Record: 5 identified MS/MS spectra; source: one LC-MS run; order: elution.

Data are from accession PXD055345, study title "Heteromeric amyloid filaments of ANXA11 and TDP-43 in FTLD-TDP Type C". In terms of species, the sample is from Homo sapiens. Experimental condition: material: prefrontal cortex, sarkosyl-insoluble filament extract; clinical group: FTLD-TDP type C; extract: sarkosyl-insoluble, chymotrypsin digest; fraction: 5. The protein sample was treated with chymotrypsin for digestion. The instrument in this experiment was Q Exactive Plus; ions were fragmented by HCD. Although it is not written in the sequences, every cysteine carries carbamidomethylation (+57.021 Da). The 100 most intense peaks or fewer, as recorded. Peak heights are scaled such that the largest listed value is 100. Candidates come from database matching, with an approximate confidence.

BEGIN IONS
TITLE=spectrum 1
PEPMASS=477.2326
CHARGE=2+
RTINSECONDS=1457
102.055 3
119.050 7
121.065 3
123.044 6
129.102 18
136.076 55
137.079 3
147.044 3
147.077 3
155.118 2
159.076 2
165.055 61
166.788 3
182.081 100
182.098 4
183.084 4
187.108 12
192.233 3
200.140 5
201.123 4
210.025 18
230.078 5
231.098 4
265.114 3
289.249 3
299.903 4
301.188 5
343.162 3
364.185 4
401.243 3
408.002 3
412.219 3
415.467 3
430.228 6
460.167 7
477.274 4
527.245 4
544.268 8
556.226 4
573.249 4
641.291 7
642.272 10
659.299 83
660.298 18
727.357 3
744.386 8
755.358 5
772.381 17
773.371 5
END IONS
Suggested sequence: KATENDIY, 0.99
Mass error: +0.5 ppm
Ion assignments: 182.081 -> y1 | 200.140 -> b2 | 301.188 -> b3 | 430.228 -> b4 | 544.268 -> b5 | 659.299 -> b6 | 772.381 -> b7 | 412.219 -> b4-18 | 527.245 -> b5-17 | 641.291 -> b6-18 | 642.272 -> b6-17 | 755.358 -> b7-17 | 744.386 -> a7 | 230.078 -> int(ND) | 231.098 -> int(TE) | 343.162 -> int(NDI) | 460.167 -> int(TEND) | 102.055 -> immonium E | 136.076 -> immonium Y | 137.079 -> immonium Y isotope | 183.084 -> y1 isotope | 660.298 -> b6 isotope

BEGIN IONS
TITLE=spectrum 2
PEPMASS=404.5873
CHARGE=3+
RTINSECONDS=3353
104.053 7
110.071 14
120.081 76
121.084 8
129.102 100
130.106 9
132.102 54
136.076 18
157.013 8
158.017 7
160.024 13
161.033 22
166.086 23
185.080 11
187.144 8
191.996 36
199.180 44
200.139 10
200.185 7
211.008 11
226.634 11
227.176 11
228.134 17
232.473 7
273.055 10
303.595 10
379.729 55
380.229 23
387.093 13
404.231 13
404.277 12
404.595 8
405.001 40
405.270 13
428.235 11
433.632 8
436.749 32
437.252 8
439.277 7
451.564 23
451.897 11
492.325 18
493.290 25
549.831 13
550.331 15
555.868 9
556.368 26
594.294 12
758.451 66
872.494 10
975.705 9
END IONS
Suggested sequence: LILNPSKRGTL, 0.99
Mass error: +0.3 ppm
Ion assignments: 132.102 -> y1 | 758.451 -> y7 | 379.729 -> y7(2+) | 872.494 -> y8 | 436.749 -> y8(2+) | 493.290 -> y9(2+) | 549.831 -> y10(2+) | 227.176 -> b2 | 428.235 -> y8-17(2+) | 199.180 -> a2 | 200.185 -> a2 isotope | 380.229 -> y7(2+) isotope | 437.252 -> y8(2+) isotope | 550.331 -> y10(2+) isotope

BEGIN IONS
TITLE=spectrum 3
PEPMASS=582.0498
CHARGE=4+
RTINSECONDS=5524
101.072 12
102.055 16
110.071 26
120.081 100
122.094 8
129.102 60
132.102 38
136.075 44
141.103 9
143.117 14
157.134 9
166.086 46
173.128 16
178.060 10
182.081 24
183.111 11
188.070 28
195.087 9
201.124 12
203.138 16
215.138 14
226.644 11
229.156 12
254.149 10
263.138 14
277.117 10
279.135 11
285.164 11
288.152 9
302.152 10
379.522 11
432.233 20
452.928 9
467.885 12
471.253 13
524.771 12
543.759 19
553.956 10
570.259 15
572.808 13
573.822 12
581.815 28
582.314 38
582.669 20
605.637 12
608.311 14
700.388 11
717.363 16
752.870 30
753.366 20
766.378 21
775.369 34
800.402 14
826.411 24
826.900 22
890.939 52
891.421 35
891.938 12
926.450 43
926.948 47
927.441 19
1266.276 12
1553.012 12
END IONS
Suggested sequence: KHINDSAPEVRDAAFEALGTAL, 0.90
Mass error: -2.6 ppm
Ion assignments: 132.102 -> y1 | 203.138 -> y2 | 608.311 -> b5 | 766.378 -> b7 | 717.363 -> b13(2+) | 752.870 -> b14(2+) | 826.411 -> b15(2+) | 890.939 -> b16(2+) | 926.450 -> b17(2+) | 102.055 -> immonium E | 110.071 -> immonium H | 120.081 -> immonium F | 753.366 -> b14(2+) isotope | 926.948 -> b17(2+) isotope

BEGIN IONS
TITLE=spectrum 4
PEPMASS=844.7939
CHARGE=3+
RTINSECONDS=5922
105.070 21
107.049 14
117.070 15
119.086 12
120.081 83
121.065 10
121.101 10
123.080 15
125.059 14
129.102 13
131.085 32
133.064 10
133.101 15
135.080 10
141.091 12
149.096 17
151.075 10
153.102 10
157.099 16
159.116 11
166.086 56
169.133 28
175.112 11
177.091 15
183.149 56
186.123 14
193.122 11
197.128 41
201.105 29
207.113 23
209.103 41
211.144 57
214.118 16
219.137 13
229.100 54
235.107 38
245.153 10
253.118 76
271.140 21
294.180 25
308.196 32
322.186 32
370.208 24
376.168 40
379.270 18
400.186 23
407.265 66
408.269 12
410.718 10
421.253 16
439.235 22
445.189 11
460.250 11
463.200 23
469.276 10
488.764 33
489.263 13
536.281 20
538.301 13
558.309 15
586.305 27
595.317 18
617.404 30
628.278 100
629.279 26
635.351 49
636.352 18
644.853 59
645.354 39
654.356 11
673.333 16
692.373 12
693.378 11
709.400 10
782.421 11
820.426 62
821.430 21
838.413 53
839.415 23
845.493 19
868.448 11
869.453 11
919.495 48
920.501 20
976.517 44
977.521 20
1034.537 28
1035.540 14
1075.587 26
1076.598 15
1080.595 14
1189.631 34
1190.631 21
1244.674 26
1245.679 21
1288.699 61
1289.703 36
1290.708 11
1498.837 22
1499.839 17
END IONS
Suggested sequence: AHLVDVGQVGVNVPIPVPLPMFSF, 0.99
Mass error: -0.5 ppm
Ion assignments: 166.086 -> y1 | 253.118 -> y2 | 400.186 -> y3 | 628.278 -> y5 | 838.413 -> y7 | 1034.537 -> y9 | 1244.674 -> y11 | 209.103 -> b2 | 322.186 -> b3 | 421.253 -> b4 | 536.281 -> b5 | 635.351 -> b6 | 692.373 -> b7 | 820.426 -> b8 | 410.718 -> b8(2+) | 919.495 -> b9 | 460.250 -> b9(2+) | 976.517 -> b10 | 488.764 -> b10(2+) | 1075.587 -> b11 | 538.301 -> b11(2+) | 1189.631 -> b12 | 595.317 -> b12(2+) | 1288.699 -> b13 | 644.853 -> b13(2+) | 1498.837 -> b15 | 235.107 -> y2-18 | 129.102 -> int(VG-28) | 157.099 -> int(VG) | 169.133 -> int(VP-28) | 183.149 -> int(PI-28) | 186.123 -> int(VN-28) | 197.128 -> int(VP) | 201.105 -> int(PM-28) | 211.144 -> int(PI) | 214.118 -> int(VN) | 229.100 -> int(PM) | 271.140 -> int(GVN) | 294.180 -> int(PVP) | 308.196 -> int(PIP) | 370.208 -> int(VGVN) | 376.168 -> int(PMF) | 407.265 -> int(VPIP) | 439.235 -> int(PLPM) | 463.200 -> int(PMFS) | 586.305 -> int(PLPMF) | 617.404 -> int(PIPVPL) | 673.333 -> int(PLPMFS) | 120.081 -> immonium F | 408.269 -> int(VPIP) isotope | 489.263 -> b10(2+) isotope | 629.279 -> y5 isotope | 636.352 -> b6 isotope | 645.354 -> b13(2+) isotope | 821.430 -> b8 isotope | 839.415 -> y7 isotope | 920.501 -> b9 isotope | 977.521 -> b10 isotope | 1035.540 -> y9 isotope | 1076.598 -> b11 isotope | 1190.631 -> b12 isotope | 1245.679 -> y11 isotope | 1289.703 -> b13 isotope | 1290.708 -> b13 2nd isotope | 1499.839 -> b15 isotope

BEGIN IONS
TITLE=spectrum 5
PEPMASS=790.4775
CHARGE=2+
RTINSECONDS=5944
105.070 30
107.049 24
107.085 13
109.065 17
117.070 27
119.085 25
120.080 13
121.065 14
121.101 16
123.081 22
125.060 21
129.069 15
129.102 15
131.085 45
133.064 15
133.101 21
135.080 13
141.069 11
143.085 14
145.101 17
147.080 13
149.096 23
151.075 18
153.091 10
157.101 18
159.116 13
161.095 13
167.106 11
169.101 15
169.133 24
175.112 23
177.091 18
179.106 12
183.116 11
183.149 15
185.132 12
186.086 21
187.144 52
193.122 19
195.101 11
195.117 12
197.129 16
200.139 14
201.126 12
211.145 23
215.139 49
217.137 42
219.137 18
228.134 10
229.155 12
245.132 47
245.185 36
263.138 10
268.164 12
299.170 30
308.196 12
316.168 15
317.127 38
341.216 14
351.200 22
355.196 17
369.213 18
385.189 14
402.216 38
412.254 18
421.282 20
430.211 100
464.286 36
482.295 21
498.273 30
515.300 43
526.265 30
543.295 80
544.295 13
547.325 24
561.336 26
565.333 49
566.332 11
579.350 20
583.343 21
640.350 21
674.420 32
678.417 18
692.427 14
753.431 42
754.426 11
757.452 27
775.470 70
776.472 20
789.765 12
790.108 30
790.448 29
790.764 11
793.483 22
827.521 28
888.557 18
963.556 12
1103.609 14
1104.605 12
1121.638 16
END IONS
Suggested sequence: IMANIPLPLGTITIL, 0.99
Mass error: -0.9 ppm
Ion assignments: 245.185 -> y2 | 827.521 -> y8 | 245.132 -> b2 | 316.168 -> b3 | 430.211 -> b4 | 543.295 -> b5 | 640.350 -> b6 | 753.431 -> b7 | 1121.638 -> b11 | 526.265 -> b5-17 | 217.137 -> a2 | 402.216 -> a4 | 515.300 -> a5 | 268.164 -> int(PLG) | 299.170 -> int(ANI) | 308.196 -> int(PLP) | 317.127 -> int(MAN) | 369.213 -> int(PLGT) | 421.282 -> int(IPLP) | 482.295 -> int(PLGTI) | 579.350 -> int(PLPLGT) | 583.343 -> int(PLGTIT) | 544.295 -> b5 isotope